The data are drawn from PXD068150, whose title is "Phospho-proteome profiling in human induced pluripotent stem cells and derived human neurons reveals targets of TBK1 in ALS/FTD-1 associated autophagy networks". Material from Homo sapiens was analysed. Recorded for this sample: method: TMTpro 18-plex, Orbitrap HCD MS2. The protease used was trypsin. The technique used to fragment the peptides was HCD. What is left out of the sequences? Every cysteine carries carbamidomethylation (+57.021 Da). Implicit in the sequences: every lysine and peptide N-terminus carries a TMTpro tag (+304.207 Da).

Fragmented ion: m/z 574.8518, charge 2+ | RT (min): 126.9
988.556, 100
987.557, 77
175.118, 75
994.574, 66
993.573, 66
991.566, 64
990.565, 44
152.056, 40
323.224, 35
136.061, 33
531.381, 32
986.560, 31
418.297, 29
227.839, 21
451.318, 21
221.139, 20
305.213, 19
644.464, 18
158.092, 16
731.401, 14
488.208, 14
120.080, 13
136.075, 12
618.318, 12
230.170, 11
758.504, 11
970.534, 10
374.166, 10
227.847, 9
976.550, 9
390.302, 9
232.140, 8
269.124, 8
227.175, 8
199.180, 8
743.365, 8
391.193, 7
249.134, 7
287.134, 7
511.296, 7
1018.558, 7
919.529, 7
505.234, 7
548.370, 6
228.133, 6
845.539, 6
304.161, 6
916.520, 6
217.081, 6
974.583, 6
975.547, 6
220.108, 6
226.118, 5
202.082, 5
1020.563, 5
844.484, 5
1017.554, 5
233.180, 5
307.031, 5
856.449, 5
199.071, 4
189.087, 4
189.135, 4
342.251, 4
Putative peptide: LILNSER [65%] or ILLNSER [15%] or LLLNSER [15%]
Fragment assignments (first sequence): 158.09 is y1-17, 175.12 is y1, 287.13 is y2-17, 304.16 is y2, 305.21 is cleaved tag, 374.17 is y3-17, 390.30 is a1, 391.19 is y3, 418.30 is b1, 488.21 is y4-17, 505.23 is y4, 531.38 is b2, 618.32 is y5, 644.46 is b3, 731.40 is y6, 758.50 is b4, 845.54 is b5, 974.58 is b6